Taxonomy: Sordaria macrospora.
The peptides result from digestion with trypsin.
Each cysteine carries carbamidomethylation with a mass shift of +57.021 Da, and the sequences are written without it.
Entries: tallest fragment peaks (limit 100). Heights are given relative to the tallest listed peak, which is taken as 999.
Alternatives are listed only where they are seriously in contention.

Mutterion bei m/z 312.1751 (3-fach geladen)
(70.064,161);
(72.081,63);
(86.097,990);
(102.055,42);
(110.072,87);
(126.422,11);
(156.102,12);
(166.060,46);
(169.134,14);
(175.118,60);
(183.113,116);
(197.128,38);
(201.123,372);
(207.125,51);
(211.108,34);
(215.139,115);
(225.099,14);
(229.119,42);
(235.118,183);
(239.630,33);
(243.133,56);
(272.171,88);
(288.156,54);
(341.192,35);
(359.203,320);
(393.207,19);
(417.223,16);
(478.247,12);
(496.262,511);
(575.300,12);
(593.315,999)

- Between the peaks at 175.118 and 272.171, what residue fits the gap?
  The interval measures 97.053 and matches proline (P), residue mass 97.053.

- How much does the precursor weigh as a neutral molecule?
  Taking the proton mass 1.00728 off the m/z and then multiplying by 3 gives 933.503 Da.

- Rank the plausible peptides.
  LEVPHSPR
How sure: 99%

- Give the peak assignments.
  70.064: imm P
72.081: imm V
86.097: imm L/I
102.055: imm E
110.072: imm H
169.134: internal VP-CO
175.118: y1
197.128: internal VP
201.123: internal EV-CO
207.125: internal PH-CO
211.108: internal EV-H2O
215.139: a2
225.099: internal HS
229.119: internal EV
235.118: internal PH
239.630: y4-H2O++
243.133: b2
272.171: y2
288.156: y5-H2O++
341.192: y3-H2O
359.203: y3
478.247: y4-H2O
496.262: y4
575.300: y5-H2O
593.315: y5